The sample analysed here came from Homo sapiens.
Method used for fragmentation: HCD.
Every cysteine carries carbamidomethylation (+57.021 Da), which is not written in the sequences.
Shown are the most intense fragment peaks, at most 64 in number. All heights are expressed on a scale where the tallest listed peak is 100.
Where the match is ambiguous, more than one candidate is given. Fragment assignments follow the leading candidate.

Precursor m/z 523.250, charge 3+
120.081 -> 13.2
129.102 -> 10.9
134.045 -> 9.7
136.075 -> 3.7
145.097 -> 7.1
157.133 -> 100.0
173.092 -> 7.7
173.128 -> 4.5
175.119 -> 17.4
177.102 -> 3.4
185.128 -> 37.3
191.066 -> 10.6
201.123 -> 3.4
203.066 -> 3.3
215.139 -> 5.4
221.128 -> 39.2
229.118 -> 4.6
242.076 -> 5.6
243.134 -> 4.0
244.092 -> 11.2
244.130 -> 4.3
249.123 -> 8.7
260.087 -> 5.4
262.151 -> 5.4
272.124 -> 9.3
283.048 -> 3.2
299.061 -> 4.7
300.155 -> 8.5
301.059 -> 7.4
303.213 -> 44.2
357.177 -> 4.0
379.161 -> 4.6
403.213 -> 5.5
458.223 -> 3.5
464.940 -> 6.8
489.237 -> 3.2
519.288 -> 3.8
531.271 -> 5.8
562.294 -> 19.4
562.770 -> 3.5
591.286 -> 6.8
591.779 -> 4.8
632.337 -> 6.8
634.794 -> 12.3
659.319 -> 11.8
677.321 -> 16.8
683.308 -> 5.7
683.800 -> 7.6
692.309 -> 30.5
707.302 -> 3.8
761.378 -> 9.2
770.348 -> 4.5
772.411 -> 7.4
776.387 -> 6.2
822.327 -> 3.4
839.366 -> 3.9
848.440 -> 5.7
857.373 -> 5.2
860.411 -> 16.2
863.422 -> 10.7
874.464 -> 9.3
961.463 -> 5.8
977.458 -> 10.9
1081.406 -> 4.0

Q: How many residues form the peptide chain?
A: Residue count: 15.

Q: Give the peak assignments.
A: [(175.12, "y1+ +R"), (303.21, "y2+ +K"), (562.29, "y5+ +SGD"), (677.32, "y6+ +D"), (776.39, "y7+ +V"), (863.42, "y8+ +S"), (977.46, "y9+ +N"), (489.24, "y9++"), (562.77, "y10++ +F"), (634.79, "y12++ +SG"), (692.31, "y13++ +D"), (185.13, "b2+ +AL"), (300.16, "b3+ +D"), (683.31, "y13-H2O++"), (683.80, "y13-NH3++"), (157.13, "a2+"), (201.12, "internal LD-CO"), (203.07, "internal DS"), (229.12, "internal LD"), (242.08, "internal DSG-H2O"), (244.13, "internal DK"), (260.09, "internal DSG"), (120.08, "imm. F")]

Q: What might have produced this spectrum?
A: ALDSGFNSVDSGDKR (99%)